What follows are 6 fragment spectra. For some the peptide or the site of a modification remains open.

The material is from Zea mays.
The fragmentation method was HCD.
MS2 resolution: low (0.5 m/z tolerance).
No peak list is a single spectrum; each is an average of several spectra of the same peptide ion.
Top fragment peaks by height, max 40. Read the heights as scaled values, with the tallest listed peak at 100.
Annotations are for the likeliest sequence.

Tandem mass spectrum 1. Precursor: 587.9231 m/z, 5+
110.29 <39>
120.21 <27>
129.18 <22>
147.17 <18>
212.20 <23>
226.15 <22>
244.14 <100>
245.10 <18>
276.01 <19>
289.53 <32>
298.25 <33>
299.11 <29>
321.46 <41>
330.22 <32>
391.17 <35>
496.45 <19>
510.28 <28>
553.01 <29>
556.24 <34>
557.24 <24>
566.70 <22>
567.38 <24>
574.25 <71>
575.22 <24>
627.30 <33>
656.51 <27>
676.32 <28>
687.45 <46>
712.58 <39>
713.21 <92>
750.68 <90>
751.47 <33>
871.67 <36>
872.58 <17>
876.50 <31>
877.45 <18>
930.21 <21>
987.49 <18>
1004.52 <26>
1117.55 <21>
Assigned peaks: 120.21 -> F immonium | 129.18 -> y1-H2O+ | 147.17 -> y1+ | 226.15 -> y2-H2O+ | 244.14 -> y2+ | 276.01 -> b2+ | 391.17 -> y3+ | 556.24 -> b5-H2O+ | 574.25 -> b5+ | 575.22 -> b5+ isotope | 627.30 -> y17+++ | 656.51 -> y12++ | 676.32 -> y6+ | 687.45 -> b6+ or b19+++ | 713.21 -> y13++ | 750.68 -> y21+++ | 871.67 -> y16++ | 876.50 -> y8+ | 877.45 -> y8+ isotope | 930.21 -> y26+++ | 987.49 -> y9-NH3+ | 1004.52 -> y9+ | 1117.55 -> y10+
Suggested sequence: M(ox)KPNSILGLSHGFLLGHLQSLGLDFPK [99%]
Theoretical neutral mass: 2934.5790 Da
Residues whose order the peaks leave open: P3-S5, L7-S10, G12-L14, G16-H17, S20-L21, G22-D24

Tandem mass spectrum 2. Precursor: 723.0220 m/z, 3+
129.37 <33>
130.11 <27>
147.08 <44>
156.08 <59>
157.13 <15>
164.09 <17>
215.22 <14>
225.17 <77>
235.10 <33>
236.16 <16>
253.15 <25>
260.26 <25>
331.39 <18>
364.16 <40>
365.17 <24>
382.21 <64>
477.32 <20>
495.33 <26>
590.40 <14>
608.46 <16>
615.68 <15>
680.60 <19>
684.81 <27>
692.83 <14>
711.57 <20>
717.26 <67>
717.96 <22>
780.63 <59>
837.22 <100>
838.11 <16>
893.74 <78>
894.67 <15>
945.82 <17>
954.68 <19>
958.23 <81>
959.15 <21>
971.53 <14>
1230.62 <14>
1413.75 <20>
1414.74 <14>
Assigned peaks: 130.11 -> y1-NH3+ | 147.08 -> y1+ | 225.17 -> a2+ | 235.10 -> b2-H2O+ | 253.15 -> b2+ | 260.26 -> y2+ | 331.39 -> y3+ or b6-H2O++ | 364.16 -> b3-H2O+ | 382.21 -> b3+ | 477.32 -> b4-H2O+ | 495.33 -> b4+ or y8++ | 608.46 -> b5+ | 615.68 -> y10++ | 680.60 -> y11++ | 684.81 -> y17+++ | 717.26 -> parent-H2O+++ | 780.63 -> y13++ | 837.22 -> y14++ | 893.74 -> y15++ | 954.68 -> b16++ | 958.23 -> y16++ | 971.53 -> y8-H2O+ | 1230.62 -> y10+
Suggested sequence: N(deam)HEILAEEIQERDEEALK [99%]
Theoretical neutral mass: 2166.0441 Da
Residues whose order the peaks leave open: A6-E7, I9-A16

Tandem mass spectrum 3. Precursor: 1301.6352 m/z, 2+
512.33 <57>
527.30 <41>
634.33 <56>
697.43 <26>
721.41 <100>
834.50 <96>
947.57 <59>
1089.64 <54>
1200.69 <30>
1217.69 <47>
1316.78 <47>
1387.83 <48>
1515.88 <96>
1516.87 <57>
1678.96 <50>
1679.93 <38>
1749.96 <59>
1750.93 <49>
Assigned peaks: 634.33 -> y6+ | 721.41 -> y7+ | 834.50 -> y8+ | 947.57 -> y9+ | 1089.64 -> y11+ | 1200.69 -> y12-NH3+ | 1217.69 -> y12+ | 1316.78 -> y13+ | 1387.83 -> y14+ | 1515.88 -> y16+ | 1516.87 -> y16+ isotope | 1678.96 -> y17+ | 1679.93 -> y17+ isotope | 1749.96 -> y18+ | 1750.93 -> y18+ isotope
Suggested sequence: NINPDEAVAYGAAVQAAILSGEGN(deam)EK [90%]
Theoretical neutral mass: 2601.2558 Da
Residues whose order the peaks leave open: N1-V8, G11-A12, G21-K26

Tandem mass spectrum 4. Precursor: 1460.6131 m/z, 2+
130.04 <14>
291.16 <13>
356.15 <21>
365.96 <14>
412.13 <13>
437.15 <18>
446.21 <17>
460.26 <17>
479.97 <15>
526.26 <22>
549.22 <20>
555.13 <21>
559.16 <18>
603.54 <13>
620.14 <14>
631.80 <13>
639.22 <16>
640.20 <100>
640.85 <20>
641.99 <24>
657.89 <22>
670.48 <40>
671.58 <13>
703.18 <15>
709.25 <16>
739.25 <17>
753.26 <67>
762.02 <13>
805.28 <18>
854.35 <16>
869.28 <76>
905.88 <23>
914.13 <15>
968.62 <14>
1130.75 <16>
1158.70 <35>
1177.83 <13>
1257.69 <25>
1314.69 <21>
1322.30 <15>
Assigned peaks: 365.96 -> b3-NH3+ | 555.13 -> y5+ | 657.89 -> y13++ | 670.48 -> y6+ | 671.58 -> y6+ isotope | 854.35 -> y8-NH3+ | 869.28 -> b7-NH3+ | 1158.70 -> y11+ | 1257.69 -> y12+ | 1314.69 -> y13+
Suggested sequence: QSS(ph)M(ox)ENISTPYQGSGVSSLSNDSSFSK [25%] / QS(ph)SM(ox)ENISTPYQGSGVSSLSNDSSFSK [25%]
The peaks do not settle the modification site.

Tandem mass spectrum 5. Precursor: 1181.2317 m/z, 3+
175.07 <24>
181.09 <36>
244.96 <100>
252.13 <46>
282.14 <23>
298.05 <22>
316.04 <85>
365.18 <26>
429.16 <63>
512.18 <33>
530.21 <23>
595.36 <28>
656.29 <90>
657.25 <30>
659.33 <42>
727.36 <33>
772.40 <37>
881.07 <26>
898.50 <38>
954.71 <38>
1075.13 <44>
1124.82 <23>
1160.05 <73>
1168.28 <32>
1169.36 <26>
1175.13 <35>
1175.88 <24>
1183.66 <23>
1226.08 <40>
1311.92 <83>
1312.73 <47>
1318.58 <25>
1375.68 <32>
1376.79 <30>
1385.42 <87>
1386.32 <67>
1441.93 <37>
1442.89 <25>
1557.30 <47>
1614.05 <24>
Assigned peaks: 175.07 -> y1+ | 244.96 -> b2+ | 298.05 -> b3-H2O+ | 316.04 -> b3+ | 429.16 -> b4+ | 512.18 -> b5-H2O+ | 530.21 -> b5+ | 656.29 -> y7+ | 657.25 -> y7+ isotope | 659.33 -> b6+ | 727.36 -> y8+ | 772.40 -> b7+ | 881.07 -> y19++ | 898.50 -> y10+ | 954.71 -> y20++ | 1075.13 -> b21-H2O++ | 1124.82 -> y23++ | 1168.28 -> y24++ | 1175.13 -> parent-H2O+++ | 1226.08 -> y25++ | 1311.92 -> y27++ | 1318.58 -> y13+ | 1375.68 -> y14+ | 1376.79 -> y14+ isotope | 1385.42 -> y28++ | 1441.93 -> y29++ | 1557.30 -> y31++ | 1614.05 -> y32++
Suggested sequence: M(ox)PALTEIFGDDSVLQ(deam)FGGGTLGHPWGNAPGAAANR [98%]
Theoretical neutral mass: 3540.6732 Da
Residues whose order the peaks leave open: M1-P2, G9-D10, V13-Q15, G17-L21, H23-W25, G26-N27, P29-N34

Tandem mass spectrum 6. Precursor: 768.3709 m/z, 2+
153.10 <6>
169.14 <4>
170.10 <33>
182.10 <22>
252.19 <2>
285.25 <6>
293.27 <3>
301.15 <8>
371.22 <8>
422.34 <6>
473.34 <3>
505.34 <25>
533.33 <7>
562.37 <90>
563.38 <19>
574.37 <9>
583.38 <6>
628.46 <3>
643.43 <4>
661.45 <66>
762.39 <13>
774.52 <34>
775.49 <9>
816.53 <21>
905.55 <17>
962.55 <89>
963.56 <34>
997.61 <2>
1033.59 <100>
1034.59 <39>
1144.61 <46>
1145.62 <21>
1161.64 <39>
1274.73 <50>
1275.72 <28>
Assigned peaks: 505.34 -> y4+ | 562.37 -> y5+ | 563.38 -> y5+ isotope | 574.37 -> b5+ | 643.43 -> y6-H2O+ | 661.45 -> y6+ | 762.39 -> b7+ | 774.52 -> y7+ | 775.49 -> y7+ isotope | 905.55 -> y8+ | 962.55 -> y9+ | 963.56 -> y9+ isotope | 1033.59 -> y10+ | 1034.59 -> y10+ isotope | 1144.61 -> y11-NH3+ | 1145.62 -> y11-NH3+ isotope | 1161.64 -> y11+ | 1274.73 -> y12+ | 1275.72 -> y12+ isotope
Suggested sequence: NM(ox)LQAGMIVGGWDK [99%]
Theoretical neutral mass: 1534.7272 Da
Residues whose order the peaks leave open: N1-M2, G11-K14